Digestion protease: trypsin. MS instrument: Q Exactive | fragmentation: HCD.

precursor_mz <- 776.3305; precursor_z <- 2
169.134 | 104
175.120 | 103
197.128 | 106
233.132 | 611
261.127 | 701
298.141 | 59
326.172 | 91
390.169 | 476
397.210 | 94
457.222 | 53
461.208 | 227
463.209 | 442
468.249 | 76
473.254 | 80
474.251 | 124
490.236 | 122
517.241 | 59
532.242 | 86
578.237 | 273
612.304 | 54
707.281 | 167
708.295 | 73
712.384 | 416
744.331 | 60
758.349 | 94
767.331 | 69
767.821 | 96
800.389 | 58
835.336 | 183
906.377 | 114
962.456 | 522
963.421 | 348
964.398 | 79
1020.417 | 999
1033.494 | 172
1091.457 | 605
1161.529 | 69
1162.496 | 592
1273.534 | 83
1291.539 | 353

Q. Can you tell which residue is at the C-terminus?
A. Arginine [R].

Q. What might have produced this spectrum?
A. {"M(ox)LEAAGGAQEN(deam)GC(cam)AR": 0.99}

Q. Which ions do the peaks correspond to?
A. 175.120 y1 | 197.128 b2-CH4SO | 233.132 a2 | 261.127 b2 | 326.172 b3-CH4SO | 390.169 b3 | 397.210 b4-CH4SO | 461.208 b4 | 463.209 y4 | 468.249 b5-CH4SO | 532.242 b5 | 578.237 y5 | 707.281 y6 | 744.331 precursor-CH4SO 2+ | 767.331 precursor-H2O 2+ | 767.821 precursor-NH3 2+ | 835.336 y7 | 906.377 y8 | 1020.417 y10 | 1091.457 y11 | 1162.496 y12 | 1273.534 y13-H2O | 1291.539 y13